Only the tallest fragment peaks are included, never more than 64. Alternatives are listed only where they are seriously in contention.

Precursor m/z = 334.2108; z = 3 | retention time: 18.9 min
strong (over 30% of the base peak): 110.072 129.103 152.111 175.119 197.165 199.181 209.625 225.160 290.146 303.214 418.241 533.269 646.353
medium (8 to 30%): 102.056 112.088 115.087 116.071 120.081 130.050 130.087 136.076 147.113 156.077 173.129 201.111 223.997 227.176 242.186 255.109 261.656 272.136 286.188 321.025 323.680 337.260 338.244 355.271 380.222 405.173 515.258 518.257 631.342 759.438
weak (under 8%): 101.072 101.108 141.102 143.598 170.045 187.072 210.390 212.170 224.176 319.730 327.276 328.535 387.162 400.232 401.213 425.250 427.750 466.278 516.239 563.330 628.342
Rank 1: KLIIDDRK [0.99]
Modifications: none
Formula: C44H81N13O13
Error: +2.9 ppm
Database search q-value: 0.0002
Observed mass: 999.611 Da
Residues whose order the peaks leave open: K1-L2
Marked peaks:
* 199.181 = int(LI-CO)
* 129.103 = y1-H2O
* 533.269 = y4
* 646.353 = y5
* 418.241 = y3
* 209.625 = y3^2
* 152.111 = y2^2
* 303.214 = y2
* 225.160 = b2-NH3
* 355.271 = b3
* 227.176 = int(LI)
* 338.244 = b3-NH3
* 337.260 = b3-H2O
* 112.088 = immonium R-NH3
* 759.438 = y6
* 130.087 = y1-NH3
* 515.258 = y4-H2O
* 286.188 = y2-NH3
* 323.680 = y5^2
* 147.113 = y1
* 201.111 = y3-NH3^2
* 242.186 = b2
* 272.136 = int(DR)
* 380.222 = y6^2
* 401.213 = y3-NH3
* 328.535 = p-NH3^3
* 224.176 = b2-H2O
* 387.162 = int(DDR)
* 101.108 = a1
* 628.342 = y5-H2O
* 400.232 = y3-H2O
* 327.276 = a3
* 516.239 = y4-NH3
* 143.598 = y2-NH3^2

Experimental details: Derived from Macrostomum lignano. Experimental condition: strain: DV1; material: tail tissue; extract: deglycosylated. Proteins were subjected to digestion with Lys-N. MS/MS on Q Exactive, fragmentation by HCD.